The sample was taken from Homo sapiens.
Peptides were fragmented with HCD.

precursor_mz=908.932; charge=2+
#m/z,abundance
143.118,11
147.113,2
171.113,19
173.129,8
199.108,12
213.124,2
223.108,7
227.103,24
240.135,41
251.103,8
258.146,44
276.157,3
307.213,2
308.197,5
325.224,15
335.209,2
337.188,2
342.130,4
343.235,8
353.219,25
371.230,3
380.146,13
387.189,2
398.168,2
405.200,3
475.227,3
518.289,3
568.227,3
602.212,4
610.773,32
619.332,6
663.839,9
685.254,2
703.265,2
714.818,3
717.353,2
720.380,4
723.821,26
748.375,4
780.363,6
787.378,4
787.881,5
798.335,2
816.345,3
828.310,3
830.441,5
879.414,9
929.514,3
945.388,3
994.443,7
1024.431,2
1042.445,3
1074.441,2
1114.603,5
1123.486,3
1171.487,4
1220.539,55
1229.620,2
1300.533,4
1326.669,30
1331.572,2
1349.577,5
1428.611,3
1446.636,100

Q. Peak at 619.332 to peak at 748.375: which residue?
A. gap=129.043; residue=glutamate (E); residue mass=129.043

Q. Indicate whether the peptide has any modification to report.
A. No modifications to list.

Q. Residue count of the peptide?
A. 16 residues in total.

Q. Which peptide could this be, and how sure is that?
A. GISIPEPEDMETLEEK
Certainty: 99%

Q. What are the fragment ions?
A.
m/z 143.118: a2
m/z 147.113: y1
m/z 171.113: b2
m/z 199.108: internal PE-CO
m/z 227.103: internal PE
m/z 240.135: b3-H2O
m/z 258.146: b3
m/z 276.157: y2
m/z 342.130: internal PED
m/z 343.235: a4
m/z 353.219: b4-H2O
m/z 371.230: b4
m/z 387.189: y3-H2O
m/z 405.200: y3
m/z 475.227: internal METL
m/z 518.289: y4
m/z 568.227: internal PEPED
m/z 602.212: internal PEDME
m/z 610.773: y10++
m/z 619.332: y5
m/z 703.265: internal PEDMET
m/z 714.818: y12-H2O++
m/z 723.821: y12++
m/z 748.375: y6
m/z 780.363: y13++
m/z 879.414: y7
m/z 994.443: y8
m/z 1123.486: y9
m/z 1220.539: y10
m/z 1331.572: y11-H2O
m/z 1349.577: y11
m/z 1446.636: y12

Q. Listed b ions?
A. b2, b3 and b4.

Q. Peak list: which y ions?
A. y1, y2, y3, y4, y5, y6, y7, y8, y9, y10, y11, y12 and y13.

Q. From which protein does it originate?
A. Cyclin-dependent kinase-like 4 (CDKL4, Q5MAI5), residues 236 to 251.